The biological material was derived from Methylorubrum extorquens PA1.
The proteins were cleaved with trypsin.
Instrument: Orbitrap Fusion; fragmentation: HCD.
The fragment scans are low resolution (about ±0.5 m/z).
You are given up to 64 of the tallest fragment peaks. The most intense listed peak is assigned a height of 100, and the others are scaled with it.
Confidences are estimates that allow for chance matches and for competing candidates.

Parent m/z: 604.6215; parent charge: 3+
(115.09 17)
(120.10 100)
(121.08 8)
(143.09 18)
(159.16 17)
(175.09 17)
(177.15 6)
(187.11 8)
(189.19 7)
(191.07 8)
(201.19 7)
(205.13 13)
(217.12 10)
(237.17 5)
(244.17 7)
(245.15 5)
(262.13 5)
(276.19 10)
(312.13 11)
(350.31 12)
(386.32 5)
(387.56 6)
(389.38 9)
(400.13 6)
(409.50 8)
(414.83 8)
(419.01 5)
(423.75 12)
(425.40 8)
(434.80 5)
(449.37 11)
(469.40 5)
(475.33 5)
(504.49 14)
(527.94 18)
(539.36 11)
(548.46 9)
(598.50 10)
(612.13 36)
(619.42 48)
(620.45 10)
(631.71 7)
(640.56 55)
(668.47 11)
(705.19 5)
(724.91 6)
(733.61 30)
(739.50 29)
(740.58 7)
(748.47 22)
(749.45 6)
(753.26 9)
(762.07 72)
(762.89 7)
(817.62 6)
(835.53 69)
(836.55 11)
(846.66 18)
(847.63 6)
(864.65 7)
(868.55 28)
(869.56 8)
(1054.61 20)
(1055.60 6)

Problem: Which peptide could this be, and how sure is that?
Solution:
* AAFGGEGPAWEAENLHR (0.99)

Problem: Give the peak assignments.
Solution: 175.09 -> y1, 312.13 -> y2, 425.40 -> y3, 539.36 -> y4, 668.47 -> y5, 739.50 -> y6, 868.55 -> y7, 434.80 -> y7^2, 1054.61 -> y8, 527.94 -> y8^2, 612.13 -> y10^2, 640.56 -> y11^2, 705.19 -> y12^2, 733.61 -> y13^2, 762.07 -> y14^2, 835.53 -> y15^2, 143.09 -> b2, 386.32 -> b5-H2O, 115.09 -> a2, 262.13 -> a3, 120.10 -> immonium F, 159.16 -> immonium W, 740.58 -> y6 iso1, 869.56 -> y7 iso1

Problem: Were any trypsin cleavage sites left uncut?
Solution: Missed cleavages: none.

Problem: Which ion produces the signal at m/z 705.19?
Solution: The signal at m/z 705.19 corresponds to y12^2, namely the last 12 residues (EGPAWEAENLHR), charge 2+.